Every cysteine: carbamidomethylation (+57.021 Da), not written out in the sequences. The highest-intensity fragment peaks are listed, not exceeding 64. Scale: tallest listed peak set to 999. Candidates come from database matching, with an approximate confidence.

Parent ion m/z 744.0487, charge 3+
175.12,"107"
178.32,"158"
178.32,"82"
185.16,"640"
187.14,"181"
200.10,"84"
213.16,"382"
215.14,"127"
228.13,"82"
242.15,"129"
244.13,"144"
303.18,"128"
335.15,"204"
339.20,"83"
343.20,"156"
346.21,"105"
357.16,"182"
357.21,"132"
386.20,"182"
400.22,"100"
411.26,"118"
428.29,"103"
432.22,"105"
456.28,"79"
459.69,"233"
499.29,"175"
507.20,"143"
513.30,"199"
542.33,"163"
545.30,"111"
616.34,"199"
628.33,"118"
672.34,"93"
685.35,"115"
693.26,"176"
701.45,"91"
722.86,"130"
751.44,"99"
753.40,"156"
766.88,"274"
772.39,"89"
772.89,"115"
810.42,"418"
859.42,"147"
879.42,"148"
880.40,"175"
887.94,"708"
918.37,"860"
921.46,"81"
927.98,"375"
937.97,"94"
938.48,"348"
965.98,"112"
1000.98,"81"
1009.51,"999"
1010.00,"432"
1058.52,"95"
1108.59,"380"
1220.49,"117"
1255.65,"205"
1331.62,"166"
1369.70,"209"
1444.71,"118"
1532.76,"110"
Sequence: VLSGVGGQYNFVAQGHALEGAR
Conf.: confident, 99%
Competing matches: -
Molecular formula: C98H152N30O30 | Calculated monoisotopic mass: 2229.1291 Da | Bond coverage: 18 of 21 | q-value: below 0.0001 | Order not fixed by the main ion series: V1-L2, G7-Q8, G20-A21
Assigned peaks:
175.12,y1
303.18,y3
432.22,y4
545.30,y5
616.34,y6
753.40,y7
810.42,y8
938.48,y9
1009.51,y10
1108.59,y11
1255.65,y12
628.33,y12^2+
1369.70,y13
685.35,y13^2+
1532.76,y14
766.88,y14^2+
859.42,y16^2+
887.94,y17^2+
965.98,y19^2+
213.16,b2
357.21,b4
456.28,b5
513.30,b6
879.42,y17-NH3^2+
1000.98,y20-NH3^2+
339.20,b4-H2O
185.16,a2
428.29,a5
200.10,int(AQ)
244.13,int(SGV)
Probable co-eluting peptide: VLNAGTLVLQSSQPQADGDCR, charge 3, m/z 743.70; its peaks: y2 335.15, y4 507.20, y6 693.26, y8 918.37, y11 1220.49

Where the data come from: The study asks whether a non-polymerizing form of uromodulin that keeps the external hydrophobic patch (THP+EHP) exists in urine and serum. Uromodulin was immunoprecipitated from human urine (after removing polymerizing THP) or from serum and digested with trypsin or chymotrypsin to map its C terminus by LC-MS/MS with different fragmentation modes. Recorded for this sample: organism: Homo sapiens; method: Orbitrap Fusion Lumos, trypsin digest, EThcD. Digest: trypsin. Fragmentation used: HCD.